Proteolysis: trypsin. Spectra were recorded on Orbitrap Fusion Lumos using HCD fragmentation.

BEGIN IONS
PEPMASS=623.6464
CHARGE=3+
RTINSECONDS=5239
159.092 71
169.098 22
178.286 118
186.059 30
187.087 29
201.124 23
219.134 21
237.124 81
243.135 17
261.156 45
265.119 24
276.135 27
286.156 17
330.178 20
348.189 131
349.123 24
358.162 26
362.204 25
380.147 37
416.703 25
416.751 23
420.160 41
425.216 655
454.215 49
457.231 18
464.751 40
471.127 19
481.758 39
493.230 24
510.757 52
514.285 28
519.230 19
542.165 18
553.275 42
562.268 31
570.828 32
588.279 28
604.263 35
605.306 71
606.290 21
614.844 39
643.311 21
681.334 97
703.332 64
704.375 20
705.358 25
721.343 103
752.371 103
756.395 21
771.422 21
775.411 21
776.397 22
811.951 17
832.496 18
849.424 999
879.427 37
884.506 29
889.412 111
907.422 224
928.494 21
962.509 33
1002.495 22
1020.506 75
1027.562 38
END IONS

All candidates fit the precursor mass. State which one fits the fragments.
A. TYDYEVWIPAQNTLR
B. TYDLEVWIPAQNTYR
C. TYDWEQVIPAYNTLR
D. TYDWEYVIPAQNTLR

Best fit: B

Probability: 0.99
Labelled peaks: 159.092 = imm. W; 169.098 = int. PA; 237.124 = a2; 243.135 = int. LE; 265.119 = b2; 286.156 = int. VW; 358.162 = int. DLE; 380.147 = b3; 416.703 = y7-NH3²⁺; 425.216 = y7²⁺; 457.231 = int. DLEV; 481.758 = y8²⁺; 493.230 = b4; 553.275 = y4; 604.263 = b5-H2O; 681.334 = y5; 703.332 = b6-H2O; 721.343 = b6; 752.371 = y6; 849.424 = y7; 879.427 = a7; 889.412 = b7-H2O; 907.422 = b7; 962.509 = y8; 1002.495 = b8-H2O; 1020.506 = b8